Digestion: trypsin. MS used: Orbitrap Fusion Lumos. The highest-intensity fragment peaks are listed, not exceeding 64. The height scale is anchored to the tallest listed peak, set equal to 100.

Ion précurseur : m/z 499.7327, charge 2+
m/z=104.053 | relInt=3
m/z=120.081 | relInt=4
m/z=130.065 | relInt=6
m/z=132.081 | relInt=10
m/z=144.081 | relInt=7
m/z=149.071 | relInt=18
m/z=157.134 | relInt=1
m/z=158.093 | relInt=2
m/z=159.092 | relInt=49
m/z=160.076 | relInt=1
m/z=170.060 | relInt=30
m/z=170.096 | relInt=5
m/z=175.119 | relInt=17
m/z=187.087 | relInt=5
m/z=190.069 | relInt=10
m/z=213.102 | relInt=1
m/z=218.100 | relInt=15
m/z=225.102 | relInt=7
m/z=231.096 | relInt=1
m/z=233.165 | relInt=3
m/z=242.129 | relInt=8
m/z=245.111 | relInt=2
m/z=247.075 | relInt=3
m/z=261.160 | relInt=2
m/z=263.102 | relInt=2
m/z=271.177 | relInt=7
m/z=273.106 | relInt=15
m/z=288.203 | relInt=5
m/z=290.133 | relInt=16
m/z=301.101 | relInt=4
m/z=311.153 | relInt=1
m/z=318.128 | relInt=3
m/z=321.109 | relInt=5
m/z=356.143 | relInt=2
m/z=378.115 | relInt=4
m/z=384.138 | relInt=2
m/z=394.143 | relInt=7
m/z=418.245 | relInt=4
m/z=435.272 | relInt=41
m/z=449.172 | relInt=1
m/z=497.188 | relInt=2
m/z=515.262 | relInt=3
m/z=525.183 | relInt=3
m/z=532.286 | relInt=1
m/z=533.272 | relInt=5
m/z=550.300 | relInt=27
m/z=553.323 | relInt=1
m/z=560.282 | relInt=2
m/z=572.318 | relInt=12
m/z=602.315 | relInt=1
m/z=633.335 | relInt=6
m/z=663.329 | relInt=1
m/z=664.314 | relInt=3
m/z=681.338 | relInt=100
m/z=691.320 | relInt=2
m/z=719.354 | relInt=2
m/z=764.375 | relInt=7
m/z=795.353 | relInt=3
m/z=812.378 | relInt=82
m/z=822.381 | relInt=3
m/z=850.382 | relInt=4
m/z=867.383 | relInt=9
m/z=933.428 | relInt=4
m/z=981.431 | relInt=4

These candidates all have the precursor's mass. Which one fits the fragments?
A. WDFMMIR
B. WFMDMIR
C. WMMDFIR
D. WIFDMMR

C
Counting the matched b and y ions gives 3 for A, 3 for B, 8 for C and 2 for D.

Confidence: confident
Fragment assignments: 104.053 = immonium M, 120.081 = immonium F, 158.093 = y1-NH3, 159.092 = immonium W, 175.119 = y1, 233.165 = int(FI-CO), 247.075 = int(MD), 261.160 = int(FI), 263.102 = int(DF), 271.177 = y2-NH3, 288.203 = y2, 290.133 = a2, 318.128 = b2, 378.115 = int(MMD), 394.143 = int(MDF), 418.245 = y3-NH3, 435.272 = y3, 449.172 = b3, 525.183 = int(MMDF), 532.286 = y4-H2O, 533.272 = y4-NH3, 550.300 = y4, 663.329 = y5-H2O, 664.314 = y5-NH3, 681.338 = y5, 795.353 = y6-NH3, 812.378 = y6